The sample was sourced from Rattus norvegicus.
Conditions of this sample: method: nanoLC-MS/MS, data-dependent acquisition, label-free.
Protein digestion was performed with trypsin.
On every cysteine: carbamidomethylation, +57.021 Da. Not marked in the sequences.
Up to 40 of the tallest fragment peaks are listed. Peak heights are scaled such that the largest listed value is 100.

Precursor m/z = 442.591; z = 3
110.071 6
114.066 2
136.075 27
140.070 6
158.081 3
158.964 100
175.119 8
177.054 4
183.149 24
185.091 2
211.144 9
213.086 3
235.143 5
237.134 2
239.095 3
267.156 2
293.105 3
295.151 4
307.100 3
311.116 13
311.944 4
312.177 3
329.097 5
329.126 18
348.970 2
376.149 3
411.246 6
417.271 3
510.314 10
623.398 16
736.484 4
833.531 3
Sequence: ETYVPIIVVHR (secure, 99%)
Bonds covered: 7 of 10
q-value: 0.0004
Protein: Interferon alpha/beta receptor 2 (Ifnar2, M0R8H7)
Species: Rattus norvegicus
Order taken from the database: E1-V4
Peaks accounted for:
110.071 6 imm(H)
114.066 2 ?
136.075 27 imm(Y)
140.070 6 ?
158.081 3 ?
158.964 100 ?
175.119 8 y1
177.054 4 ?
183.149 24 ?
185.091 2 ?
211.144 9 ?
213.086 3 b2-H2O
235.143 5 ?
237.134 2 ?
239.095 3 ?
267.156 2 ?
293.105 3 ?
295.151 4 y2-NH3
307.100 3 ?
311.116 13 ?
311.944 4 ?
312.177 3 y2
329.097 5 ?
329.126 18 ?
348.970 2 ?
376.149 3 b3-H2O
411.246 6 y3
417.271 3 y7^2+
510.314 10 y4
623.398 16 y5
736.484 4 y6
833.531 3 y7